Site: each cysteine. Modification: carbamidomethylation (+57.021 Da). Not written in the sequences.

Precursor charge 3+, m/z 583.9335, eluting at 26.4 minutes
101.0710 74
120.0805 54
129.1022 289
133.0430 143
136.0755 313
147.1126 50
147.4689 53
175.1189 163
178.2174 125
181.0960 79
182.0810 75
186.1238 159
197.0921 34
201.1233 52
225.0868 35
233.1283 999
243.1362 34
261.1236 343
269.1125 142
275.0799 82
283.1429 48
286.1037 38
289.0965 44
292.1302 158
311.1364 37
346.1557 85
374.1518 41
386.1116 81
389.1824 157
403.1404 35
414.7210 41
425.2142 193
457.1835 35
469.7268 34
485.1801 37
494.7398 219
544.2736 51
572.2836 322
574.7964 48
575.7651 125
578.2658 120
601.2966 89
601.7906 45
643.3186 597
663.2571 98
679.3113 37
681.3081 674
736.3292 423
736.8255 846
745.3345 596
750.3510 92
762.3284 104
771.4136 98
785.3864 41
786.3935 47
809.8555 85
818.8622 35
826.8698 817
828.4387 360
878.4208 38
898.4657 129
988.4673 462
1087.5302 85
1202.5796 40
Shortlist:
1. PYQCNVCGKAFSYR, secure
Elemental formula: C76H112N22O22S2
Calculated monoisotopic mass: 1748.7763 Da
Mass error: +1.4 ppm
Matched intensity: 82%
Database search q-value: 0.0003
Residues the ladder does not order: S12-Y13
Peaks accounted for:
101.0710 74 (imm Q)
120.0805 54 (imm F)
129.1022 289 (unassigned)
133.0430 143 (imm C(cam))
136.0755 313 (imm Y)
147.1126 50 (unassigned)
147.4689 53 (unassigned)
175.1189 163 (y1)
178.2174 125 (unassigned)
181.0960 79 (unassigned)
182.0810 75 (unassigned)
186.1238 159 (GK internal)
197.0921 34 (unassigned)
201.1233 52 (unassigned)
225.0868 35 (unassigned)
233.1283 999 (a2)
243.1362 34 (unassigned)
261.1236 343 (b2)
269.1125 142 (unassigned)
275.0799 82 (CN internal)
283.1429 48 (unassigned)
286.1037 38 (unassigned)
289.0965 44 (QC internal)
292.1302 158 (YQ internal)
311.1364 37 (unassigned)
346.1557 85 (CGK internal)
374.1518 41 (CNV internal)
386.1116 81 (unassigned)
389.1824 157 (b3)
403.1404 35 (QCN internal)
414.7210 41 (y7++)
425.2142 193 (y3)
457.1835 35 (unassigned)
469.7268 34 (unassigned)
485.1801 37 (unassigned)
494.7398 219 (y8++)
544.2736 51 (y9++)
572.2836 322 (y4)
574.7964 48 (unassigned)
575.7651 125 (unassigned)
578.2658 120 (precursor-NH3+++)
601.2966 89 (y10++)
601.7906 45 (y10++ isotope)
643.3186 597 (y5)
663.2571 98 (b5)
679.3113 37 (unassigned)
681.3081 674 (y11++)
736.3292 423 (y12-H2O++)
736.8255 846 (y12-NH3++)
745.3345 596 (y12++)
750.3510 92 (unassigned)
762.3284 104 (b6)
771.4136 98 (y6)
785.3864 41 (unassigned)
786.3935 47 (unassigned)
809.8555 85 (unassigned)
818.8622 35 (unassigned)
826.8698 817 (y13++)
828.4387 360 (y7)
878.4208 38 (unassigned)
898.4657 129 (unassigned)
988.4673 462 (y8)
1087.5302 85 (y9)
1202.5796 40 (unassigned)

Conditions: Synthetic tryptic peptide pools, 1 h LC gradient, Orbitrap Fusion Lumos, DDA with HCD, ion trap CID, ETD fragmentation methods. The sample: run type: standard; material: synthetic tryptic peptide pool. Precursors were fragmented using HCD. These are synthetic peptides, not a digest.